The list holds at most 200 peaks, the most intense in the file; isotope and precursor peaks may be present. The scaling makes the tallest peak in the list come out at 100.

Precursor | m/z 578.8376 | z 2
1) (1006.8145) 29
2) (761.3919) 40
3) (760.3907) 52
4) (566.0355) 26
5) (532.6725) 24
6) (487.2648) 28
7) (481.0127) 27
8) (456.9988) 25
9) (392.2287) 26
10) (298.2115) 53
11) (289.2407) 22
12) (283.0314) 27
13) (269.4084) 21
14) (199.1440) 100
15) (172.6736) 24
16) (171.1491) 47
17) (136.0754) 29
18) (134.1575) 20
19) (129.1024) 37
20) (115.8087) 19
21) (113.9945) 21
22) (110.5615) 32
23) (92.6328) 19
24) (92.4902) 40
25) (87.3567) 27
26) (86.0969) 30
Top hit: VVVVSVSPQSR
Conf.: 90%
PTMs: none; Precursor mass error: -0.5 ppm; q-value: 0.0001; Protein: Nuclear prelamin A recognition factor-like protein (CIAO3, A0A671YFW0); Location: 110-120; Neutral mass: 1155.661 Da; Order not shown by the fragments: S5-S7, P8-R11
Peak annotations:
  171.1491 a2
  199.1440 b2
  298.2115 b3
  487.2648 y4
  760.3907 y7
  761.3919 y7 M+1

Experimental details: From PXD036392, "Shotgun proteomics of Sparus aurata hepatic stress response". Sample origin: Sparus aurata. The protease used was trypsin. MS instrument: Q Exactive.